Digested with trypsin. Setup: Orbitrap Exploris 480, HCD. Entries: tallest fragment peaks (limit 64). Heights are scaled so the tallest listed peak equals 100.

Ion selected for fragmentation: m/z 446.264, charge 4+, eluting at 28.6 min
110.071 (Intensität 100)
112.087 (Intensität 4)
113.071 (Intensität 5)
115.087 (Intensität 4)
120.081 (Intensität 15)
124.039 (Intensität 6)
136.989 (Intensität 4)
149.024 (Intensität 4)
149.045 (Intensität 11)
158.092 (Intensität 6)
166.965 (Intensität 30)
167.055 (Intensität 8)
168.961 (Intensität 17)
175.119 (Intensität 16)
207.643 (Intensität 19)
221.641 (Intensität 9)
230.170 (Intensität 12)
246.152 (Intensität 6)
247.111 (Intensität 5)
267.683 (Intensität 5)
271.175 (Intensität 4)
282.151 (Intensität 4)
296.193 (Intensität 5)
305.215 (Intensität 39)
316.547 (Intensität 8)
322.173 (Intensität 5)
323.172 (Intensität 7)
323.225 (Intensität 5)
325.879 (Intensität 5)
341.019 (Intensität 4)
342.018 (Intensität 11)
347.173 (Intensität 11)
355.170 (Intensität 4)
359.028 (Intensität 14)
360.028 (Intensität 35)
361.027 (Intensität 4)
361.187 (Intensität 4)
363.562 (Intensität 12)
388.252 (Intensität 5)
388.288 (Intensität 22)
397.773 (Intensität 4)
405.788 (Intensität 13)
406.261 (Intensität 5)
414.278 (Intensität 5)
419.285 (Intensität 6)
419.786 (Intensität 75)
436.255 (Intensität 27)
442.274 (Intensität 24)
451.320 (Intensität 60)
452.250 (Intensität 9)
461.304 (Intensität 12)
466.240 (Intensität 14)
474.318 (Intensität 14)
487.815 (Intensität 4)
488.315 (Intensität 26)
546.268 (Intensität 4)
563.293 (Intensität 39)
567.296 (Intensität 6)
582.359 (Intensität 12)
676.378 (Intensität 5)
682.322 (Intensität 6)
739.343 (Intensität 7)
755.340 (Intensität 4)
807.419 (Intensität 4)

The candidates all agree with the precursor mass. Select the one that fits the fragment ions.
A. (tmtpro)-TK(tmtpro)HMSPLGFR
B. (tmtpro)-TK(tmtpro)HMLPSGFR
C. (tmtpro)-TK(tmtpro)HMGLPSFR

Select B ((tmtpro)-TK(tmtpro)HMLPSGFR). Matched b and y ions per candidate: 7 for A, 10 for B and 7 for C.

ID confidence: 99%
Peak annotations: immonium H (110.071), b2(2+) (419.786), y5 (563.293), tag ion (305.215), b3(2+) (488.315), y1 (175.119), immonium F (120.081), y4 (466.240), y1-17 (158.092), b1 (406.261), y6 (676.378), b3(3+) (325.879), immonium R-17 (112.087), y5(2+) (282.151), y5-17 (546.268), y7 (807.419)